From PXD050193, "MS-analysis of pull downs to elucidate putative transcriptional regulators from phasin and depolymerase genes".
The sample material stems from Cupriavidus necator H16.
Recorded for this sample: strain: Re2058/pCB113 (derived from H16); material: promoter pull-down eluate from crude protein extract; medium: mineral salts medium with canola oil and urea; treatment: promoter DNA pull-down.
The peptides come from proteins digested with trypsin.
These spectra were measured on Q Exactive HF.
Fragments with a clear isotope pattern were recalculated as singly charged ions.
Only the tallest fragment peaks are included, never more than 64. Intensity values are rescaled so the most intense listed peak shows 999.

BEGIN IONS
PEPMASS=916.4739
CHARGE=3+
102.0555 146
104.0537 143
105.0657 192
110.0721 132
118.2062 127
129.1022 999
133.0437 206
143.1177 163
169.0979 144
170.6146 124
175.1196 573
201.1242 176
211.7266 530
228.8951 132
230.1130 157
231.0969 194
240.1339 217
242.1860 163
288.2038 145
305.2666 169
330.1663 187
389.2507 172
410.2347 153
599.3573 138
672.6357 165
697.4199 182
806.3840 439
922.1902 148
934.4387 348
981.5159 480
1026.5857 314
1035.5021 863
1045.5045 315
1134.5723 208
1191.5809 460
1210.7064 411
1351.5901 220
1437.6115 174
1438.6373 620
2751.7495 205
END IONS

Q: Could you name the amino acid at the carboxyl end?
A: R, that is, arginine.

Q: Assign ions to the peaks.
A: y1 +R at 175.12, y2 +L at 288.20, y3 +T at 389.25, y6 +C[Carbamidomethyl]QE at 806.38, y7 +Q at 934.44, y8 +T at 1035.50, y9 +V at 1134.57, y10 +G at 1191.58, y12 +SC[Carbamidomethyl] at 1438.64, b2 +LK at 242.19, b7 at 697.42, b10 +TEV at 1026.59, b12 +IA at 1210.71, int VT at 201.12, int TQ at 230.11, int TE at 231.10, int VTE at 330.17, Imm-E at 102.06, Imm-C(cam) at 133.04

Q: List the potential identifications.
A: LKEAGVVTEVIAVSC[Carbamidomethyl]GVTQC[Carbamidomethyl]QETLR, confident, 99%

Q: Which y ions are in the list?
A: y1, y2, y3, y6, y7, y8, y9, y10 and y12.

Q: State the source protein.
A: Electron transfer flavoprotein subunit beta (fixA, Q0KDG0), residues 49 to 73.

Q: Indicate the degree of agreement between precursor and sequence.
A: A theoretical m/z of 916.4737 puts the error at +0.2 ppm.

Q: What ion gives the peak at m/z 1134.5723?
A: Ion: y9. m/z: 1134.5723. Corresponds to the last 9 residues (VTQCQETLR), charge 1+.